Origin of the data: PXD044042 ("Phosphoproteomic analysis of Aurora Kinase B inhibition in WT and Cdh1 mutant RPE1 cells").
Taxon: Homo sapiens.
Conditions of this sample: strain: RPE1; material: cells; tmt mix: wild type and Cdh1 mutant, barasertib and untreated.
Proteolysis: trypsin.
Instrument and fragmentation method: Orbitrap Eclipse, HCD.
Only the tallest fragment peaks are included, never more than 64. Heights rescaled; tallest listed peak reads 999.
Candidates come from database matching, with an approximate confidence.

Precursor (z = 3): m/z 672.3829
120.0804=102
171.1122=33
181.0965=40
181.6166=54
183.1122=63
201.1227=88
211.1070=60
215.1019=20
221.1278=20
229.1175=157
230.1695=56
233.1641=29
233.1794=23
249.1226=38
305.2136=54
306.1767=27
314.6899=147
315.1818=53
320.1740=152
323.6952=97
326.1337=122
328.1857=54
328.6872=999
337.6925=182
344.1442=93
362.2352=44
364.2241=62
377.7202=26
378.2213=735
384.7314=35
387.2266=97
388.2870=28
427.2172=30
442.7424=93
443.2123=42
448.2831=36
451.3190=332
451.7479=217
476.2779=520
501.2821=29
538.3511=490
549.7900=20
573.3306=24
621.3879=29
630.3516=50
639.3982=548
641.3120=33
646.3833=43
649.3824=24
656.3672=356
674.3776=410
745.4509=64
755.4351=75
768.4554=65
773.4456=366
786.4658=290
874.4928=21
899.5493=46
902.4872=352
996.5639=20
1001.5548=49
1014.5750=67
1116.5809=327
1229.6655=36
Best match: (tmtpro)-GNPTVEVDLFTSK(tmtpro) [confident]
PTMs: a TMTpro tag on the N-terminus and a TMTpro tag on K13; Molecular formula: C78[13C]14H149N17[15N]4O28; Calculated mass: 2014.1232 Da; Matched intensity: 63%; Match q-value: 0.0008; Organism: Homo sapiens; Residues the ladder does not order: none
Assignments:
immonium F	120.0804
int TV-18	183.1122
int TV	201.1227
int VE-18	211.1070
int VD	215.1019
int FT-28	221.1278
int VE	229.1175
int FT	249.1226
whole tag	305.2136
int EVD-18	326.1337
int VEV	328.1857
int EVD	344.1442
b1	362.2352
y4-18^2	384.7314
int PTVE	427.2172
int VEVD	443.2123
a2	448.2831
y1	451.3190
b2	476.2779
y2	538.3511
b3	573.3306
y3-18	621.3879
y3	639.3982
int PTVEVD	641.3120
a4	646.3833
b4-18	656.3672
b4	674.3776
a5	745.4509
b5-18	755.4351
y4-18	768.4554
b5	773.4456
y4	786.4658
a6	874.4928
y5	899.5493
b6	902.4872
y6-18	996.5639
b7	1001.5548
y6	1014.5750
b8	1116.5809
b9	1229.6655